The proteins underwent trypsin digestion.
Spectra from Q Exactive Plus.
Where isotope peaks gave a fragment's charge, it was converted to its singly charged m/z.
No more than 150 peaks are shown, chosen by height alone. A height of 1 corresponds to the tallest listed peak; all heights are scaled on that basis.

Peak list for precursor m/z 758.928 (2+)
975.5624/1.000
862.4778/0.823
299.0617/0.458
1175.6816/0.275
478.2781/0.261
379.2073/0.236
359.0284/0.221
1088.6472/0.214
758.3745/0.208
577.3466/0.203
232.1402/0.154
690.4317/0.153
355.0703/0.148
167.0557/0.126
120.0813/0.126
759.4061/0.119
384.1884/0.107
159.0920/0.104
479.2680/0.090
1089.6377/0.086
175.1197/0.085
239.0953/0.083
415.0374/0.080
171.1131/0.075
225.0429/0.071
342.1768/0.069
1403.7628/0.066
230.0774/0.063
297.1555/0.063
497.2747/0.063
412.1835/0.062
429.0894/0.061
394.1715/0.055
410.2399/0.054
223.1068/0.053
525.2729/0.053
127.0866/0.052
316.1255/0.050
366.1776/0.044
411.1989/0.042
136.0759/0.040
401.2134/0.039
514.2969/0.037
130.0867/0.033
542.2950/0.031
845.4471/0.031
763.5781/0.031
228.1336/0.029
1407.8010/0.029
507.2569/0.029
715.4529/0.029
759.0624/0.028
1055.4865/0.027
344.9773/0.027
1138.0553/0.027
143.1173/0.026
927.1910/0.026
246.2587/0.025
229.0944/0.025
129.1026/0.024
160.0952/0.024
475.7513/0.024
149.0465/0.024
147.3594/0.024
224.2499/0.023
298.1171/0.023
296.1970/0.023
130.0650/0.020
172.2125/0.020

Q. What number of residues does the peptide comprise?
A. Number of residues: 14.

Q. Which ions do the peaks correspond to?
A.
120.0813	immonium F
143.1173	a2
171.1131	b2
175.1197	y1
228.1336	b3
229.0944	GGN internal
232.1402	y2
316.1255	GGNS internal
342.1768	b4
379.2073	y3
411.1989	b5-H2O
412.1835	b5-NH3
478.2781	y4
514.2969	a6
525.2729	b6-NH3
542.2950	b6
577.3466	y5
690.4317	y6
845.4471	y7-NH3
862.4778	y7
975.5624	y8
1088.6472	y9
1175.6816	y10
1403.7628	y13

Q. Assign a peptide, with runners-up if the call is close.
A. LGGNSLLD[Carbamidomethyl]LVVFGR, fairly confident

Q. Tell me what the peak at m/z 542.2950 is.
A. The annotation at m/z 542.2950 is b6, which stands for the first 6 residues (LGGNSL), charge 1+.

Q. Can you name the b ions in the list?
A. b2, b3, b4 and b6.

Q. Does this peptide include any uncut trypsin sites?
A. None were missed.

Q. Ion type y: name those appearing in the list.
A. y1, y2, y3, y4, y5, y6, y7, y8, y9, y10 and y13.